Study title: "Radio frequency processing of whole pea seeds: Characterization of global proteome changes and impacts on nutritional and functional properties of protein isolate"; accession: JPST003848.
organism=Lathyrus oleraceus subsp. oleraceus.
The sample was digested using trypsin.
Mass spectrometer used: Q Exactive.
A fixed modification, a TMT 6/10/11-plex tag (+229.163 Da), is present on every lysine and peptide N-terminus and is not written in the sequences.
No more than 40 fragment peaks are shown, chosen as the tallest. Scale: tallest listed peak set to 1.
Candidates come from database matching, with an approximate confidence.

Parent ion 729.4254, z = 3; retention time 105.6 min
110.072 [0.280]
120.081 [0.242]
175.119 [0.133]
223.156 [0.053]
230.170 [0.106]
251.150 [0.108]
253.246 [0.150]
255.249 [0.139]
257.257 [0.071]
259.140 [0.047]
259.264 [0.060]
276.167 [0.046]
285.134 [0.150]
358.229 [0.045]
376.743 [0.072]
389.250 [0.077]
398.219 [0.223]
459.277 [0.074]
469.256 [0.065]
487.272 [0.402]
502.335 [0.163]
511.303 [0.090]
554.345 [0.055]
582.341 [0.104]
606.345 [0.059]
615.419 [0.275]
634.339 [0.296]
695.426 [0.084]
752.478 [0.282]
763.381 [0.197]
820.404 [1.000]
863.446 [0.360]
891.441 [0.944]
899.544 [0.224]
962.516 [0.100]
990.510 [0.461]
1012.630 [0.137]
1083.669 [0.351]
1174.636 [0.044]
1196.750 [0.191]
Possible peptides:
#1 GAEFEGAVIALFHLLITR, confident, 99%
Modified residues: only the fixed ones; Elemental formula: C100[13C]4H165N24[15N]O26; Precursor mass error: +3.7 ppm; Explained intensity: 92%; Bond coverage: 16 of 17; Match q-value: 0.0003; Measured neutral mass: 2185.254 Da
Fragment ions:
110.072 [0.280] "imm. H"
120.081 [0.242] "imm. F"
175.119 [0.133] "y1"
223.156 [0.053] "int. HL-CO"
230.170 [0.106] "tag ion"
251.150 [0.108] "int. HL"
253.246 [0.150] "?"
255.249 [0.139] "?"
257.257 [0.071] "?"
259.140 [0.047] "y2-NH3"
259.264 [0.060] "?"
276.167 [0.046] "y2"
285.134 [0.150] "int. FH"
358.229 [0.045] "b2"
376.743 [0.072] "y6²⁺"
389.250 [0.077] "y3"
398.219 [0.223] "int. LFH"
459.277 [0.074] "a3"
469.256 [0.065] "b3-H2O"
487.272 [0.402] "b3"
502.335 [0.163] "y4"
511.303 [0.090] "int. LFHL"
554.345 [0.055] "?"
582.341 [0.104] "?"
606.345 [0.059] "a4"
615.419 [0.275] "y5"
634.339 [0.296] "b4"
695.426 [0.084] "?"
752.478 [0.282] "y6"
763.381 [0.197] "b5"
820.404 [1.000] "b6"
863.446 [0.360] "a7"
891.441 [0.944] "b7"
899.544 [0.224] "y7"
962.516 [0.100] "a8"
990.510 [0.461] "b8"
1012.630 [0.137] "y8"
1083.669 [0.351] "y9"
1174.636 [0.044] "b10"
1196.750 [0.191] "y10"